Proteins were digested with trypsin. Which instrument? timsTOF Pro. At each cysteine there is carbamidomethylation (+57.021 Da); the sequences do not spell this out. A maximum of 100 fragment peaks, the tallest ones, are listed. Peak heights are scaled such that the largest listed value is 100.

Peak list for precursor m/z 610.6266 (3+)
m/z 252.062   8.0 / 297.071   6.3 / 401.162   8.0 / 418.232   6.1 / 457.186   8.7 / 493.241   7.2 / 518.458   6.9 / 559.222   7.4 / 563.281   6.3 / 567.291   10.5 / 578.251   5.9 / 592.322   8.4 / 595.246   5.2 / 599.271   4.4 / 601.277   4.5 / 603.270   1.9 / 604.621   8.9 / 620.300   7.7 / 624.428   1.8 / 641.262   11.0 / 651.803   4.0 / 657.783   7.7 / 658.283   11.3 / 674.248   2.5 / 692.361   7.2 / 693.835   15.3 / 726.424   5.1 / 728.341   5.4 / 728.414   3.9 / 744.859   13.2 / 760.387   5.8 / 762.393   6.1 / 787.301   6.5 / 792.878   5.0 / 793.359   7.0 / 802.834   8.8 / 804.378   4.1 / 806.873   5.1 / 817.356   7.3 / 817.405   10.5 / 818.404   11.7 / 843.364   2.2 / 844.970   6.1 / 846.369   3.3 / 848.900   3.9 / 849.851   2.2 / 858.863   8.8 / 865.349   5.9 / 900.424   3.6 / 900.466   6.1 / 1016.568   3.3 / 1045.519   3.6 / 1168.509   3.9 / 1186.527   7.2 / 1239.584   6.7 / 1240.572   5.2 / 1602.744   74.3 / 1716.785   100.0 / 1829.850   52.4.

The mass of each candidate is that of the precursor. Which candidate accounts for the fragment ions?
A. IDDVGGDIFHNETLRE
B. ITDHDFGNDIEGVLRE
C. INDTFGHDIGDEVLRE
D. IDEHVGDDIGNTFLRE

C

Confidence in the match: very strong
Explained peaks: 457.186: internal FGHD | 604.621: p-H2O+++ | 620.300: y(11)++ | 657.783: b(12)++ | 658.283: b(12)++ 13C | 693.835: y(12)++ | 760.387: y(6) | 792.878: y(14)-H2O++ | 793.359: y(14)-NH3++ | 817.405: y(7) | 1045.519: y(9) | 1168.509: b(11)-NH3 | 1239.584: y(11) | 1602.744: y(14) | 1716.785: y(15)